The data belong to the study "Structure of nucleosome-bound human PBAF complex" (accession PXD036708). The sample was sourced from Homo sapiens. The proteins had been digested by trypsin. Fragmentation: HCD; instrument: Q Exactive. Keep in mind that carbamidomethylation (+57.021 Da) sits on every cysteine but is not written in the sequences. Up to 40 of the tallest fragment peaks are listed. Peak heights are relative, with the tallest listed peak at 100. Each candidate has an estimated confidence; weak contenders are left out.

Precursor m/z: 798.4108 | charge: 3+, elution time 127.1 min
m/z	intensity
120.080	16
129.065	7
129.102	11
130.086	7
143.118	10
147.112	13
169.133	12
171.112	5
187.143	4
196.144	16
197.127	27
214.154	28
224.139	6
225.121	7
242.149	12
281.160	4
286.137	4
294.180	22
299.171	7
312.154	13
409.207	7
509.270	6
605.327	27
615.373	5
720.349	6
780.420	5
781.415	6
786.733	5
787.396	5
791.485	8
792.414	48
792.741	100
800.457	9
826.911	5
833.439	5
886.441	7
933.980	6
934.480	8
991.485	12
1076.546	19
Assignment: QLGLDTLGNIAAELLLDPVDFK with a calcium ion in place of two protons (+37.947 Da); the site is not settled - high
Organism: Homo sapiens
Interpreted peaks: prec-NH3 3+ at 792.741; prec-H2O 3+ at 792.414; a2 at 214.154; int. PV at 197.127; y5 at 605.327; y2 at 294.180; y20 2+ at 1076.546; immonium F at 120.080; y1 at 147.112; int. DPV at 312.154; int. PV-CO at 169.133; b2 at 242.149; y18 2+ at 991.485; y1-H2O at 129.102; int. LG-CO at 143.118; y17 2+ 13C at 934.480; y1-NH3 at 130.086; y3 at 409.207; b2-NH3 at 225.121; b3 at 299.171; b2-H2O at 224.139; y17 2+ at 933.980; b5-H2O at 509.270; y6 at 720.349; b8-NH3 at 781.415; y15 2+ at 826.911; y7 at 833.439; b8-H2O at 780.420; int. LG at 171.112; int. GLD at 286.137; b3-H2O at 281.160